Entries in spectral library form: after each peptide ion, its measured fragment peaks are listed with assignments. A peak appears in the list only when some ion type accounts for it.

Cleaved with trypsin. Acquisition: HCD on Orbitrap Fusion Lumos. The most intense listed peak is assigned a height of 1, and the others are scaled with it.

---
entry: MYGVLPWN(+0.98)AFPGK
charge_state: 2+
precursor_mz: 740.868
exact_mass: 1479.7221
mz: [129.102, 136.075, 204.134, 267.116, 284.138, 295.110, 301.187, 320.161, 352.132, 399.166, 423.205, 433.244, 448.256, 451.200, 459.228, 519.294, 617.271, 634.320, 917.452, 1030.534, 1186.630]
intensity: [0.06, 0.10, 0.05, 0.64, 0.06, 0.31, 0.40, 0.11, 0.47, 0.11, 0.29, 0.06, 0.15, 0.16, 0.09, 0.09, 0.14, 0.07, 1.00, 0.39, 0.20]
ion: ["y1-H2O", "imm(Y)", "y2", "a2", "int. PW", "b2", "y3", "int. YGV", "b3", "int. PWN(+0.98)", "a4", "int. YGVL", "y4", "b4", "y8^2", "y5", "int. PWN(+0.98)AF", "y6", "y8", "y9", "y11"]
P(correct): 99%

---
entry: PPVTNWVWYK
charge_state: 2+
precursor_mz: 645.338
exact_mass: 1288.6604
mz: [129.102, 130.086, 136.076, 147.112, 159.091, 169.133, 197.128, 201.123, 294.181, 310.176, 395.229, 496.255, 596.811, 695.351, 766.428, 794.419, 895.447, 980.493, 996.491, 1095.567, 1192.616, 1193.612]
intensity: [0.44, 0.26, 0.78, 0.54, 0.69, 0.50, 0.18, 0.39, 0.20, 1.00, 0.23, 0.45, 0.62, 0.46, 0.24, 0.75, 0.27, 0.48, 0.50, 0.26, 0.53, 0.54]
ion: ["y1-H2O", "y1-NH3", "imm(Y)", "y1", "imm(W)", "int. PV-CO", "int. PV", "int. VT", "b3", "y2", "b4", "y3", "y9^2", "b6", "a7", "b7", "y6", "b8", "y7", "y8", "y9", "y9 isotope"]
P(correct): 99%